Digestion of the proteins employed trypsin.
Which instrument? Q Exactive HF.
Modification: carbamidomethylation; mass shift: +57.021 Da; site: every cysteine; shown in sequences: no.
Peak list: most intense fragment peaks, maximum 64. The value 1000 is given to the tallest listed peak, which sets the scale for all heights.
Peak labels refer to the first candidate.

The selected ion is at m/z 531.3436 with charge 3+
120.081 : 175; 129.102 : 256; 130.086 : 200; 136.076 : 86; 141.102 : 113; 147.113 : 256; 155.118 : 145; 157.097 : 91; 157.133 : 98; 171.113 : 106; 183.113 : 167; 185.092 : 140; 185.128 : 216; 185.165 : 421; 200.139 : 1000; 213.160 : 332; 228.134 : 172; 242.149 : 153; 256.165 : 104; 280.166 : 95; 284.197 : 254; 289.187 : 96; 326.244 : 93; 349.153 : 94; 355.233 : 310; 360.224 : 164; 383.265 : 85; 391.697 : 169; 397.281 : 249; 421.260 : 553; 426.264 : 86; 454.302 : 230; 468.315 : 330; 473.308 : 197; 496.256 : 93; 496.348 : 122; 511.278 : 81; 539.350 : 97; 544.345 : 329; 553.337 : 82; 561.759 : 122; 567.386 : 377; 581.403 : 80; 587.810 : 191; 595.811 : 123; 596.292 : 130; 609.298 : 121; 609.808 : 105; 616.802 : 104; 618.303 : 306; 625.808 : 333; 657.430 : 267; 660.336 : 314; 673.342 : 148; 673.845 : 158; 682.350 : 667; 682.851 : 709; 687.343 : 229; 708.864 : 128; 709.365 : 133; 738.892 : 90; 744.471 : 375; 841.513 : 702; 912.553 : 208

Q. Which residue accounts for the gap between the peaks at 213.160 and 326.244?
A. Observed 113.084, residue mass 113.084, matched to leucine or isoleucine (L/I).

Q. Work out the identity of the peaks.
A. y1 147.11; y3 289.19; y4 360.22; y5 473.31; y6 544.35; y7 657.43; y9 841.51; y9++ 421.26; y10 912.55; b2 213.16; b3 326.24; b4 397.28; b5 496.35; b6 567.39; y1-H2O 129.10; y1-NH3 130.09; y2-H2O 200.14; a2 185.17; int. AVA 242.15; int. AIA 256.17; int. IAV 284.20; int. IAVA 355.23; int. PSLALA 553.34

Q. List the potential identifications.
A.
1) VLIAVAIAPSLALAAAK (0.99)

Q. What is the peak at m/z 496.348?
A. m/z 496.348 is identified as b5, representing the first 5 residues (VLIAV), charge 1+.

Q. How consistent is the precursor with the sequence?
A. Calc. m/z 531.3430, error +1.1 ppm.

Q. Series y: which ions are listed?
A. y1, y3, y4, y5, y6, y7, y9 and y10.